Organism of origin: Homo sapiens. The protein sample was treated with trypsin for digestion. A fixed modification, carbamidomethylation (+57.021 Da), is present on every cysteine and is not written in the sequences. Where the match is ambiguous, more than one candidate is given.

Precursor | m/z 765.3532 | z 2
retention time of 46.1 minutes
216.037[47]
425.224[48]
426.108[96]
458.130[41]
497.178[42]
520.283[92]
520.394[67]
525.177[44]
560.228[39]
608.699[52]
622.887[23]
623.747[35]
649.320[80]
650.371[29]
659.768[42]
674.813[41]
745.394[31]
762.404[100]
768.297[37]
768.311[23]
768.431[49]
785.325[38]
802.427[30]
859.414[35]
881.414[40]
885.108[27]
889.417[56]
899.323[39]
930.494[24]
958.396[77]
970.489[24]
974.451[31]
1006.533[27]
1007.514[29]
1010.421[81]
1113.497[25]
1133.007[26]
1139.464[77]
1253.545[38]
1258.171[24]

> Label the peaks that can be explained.
y6 at 762.40 | b3 at 426.11 | y4 at 520.28 | b8 at 1010.42 | y5 at 649.32 | b9 at 1139.46 | b4 at 525.18 | a4 at 497.18 | int Y(+79.97)VD at 458.13 | b6 at 768.30 | y6-NH3 at 745.39

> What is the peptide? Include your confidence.
1) (-17.03)-QAY(+79.97)VDKLEELMK | almost certain

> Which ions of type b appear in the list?
b3, b4, b6, b8 and b9.

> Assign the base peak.
mz=762.404; ion=y6; description=the last 6 residues (LEELMK), charge 1+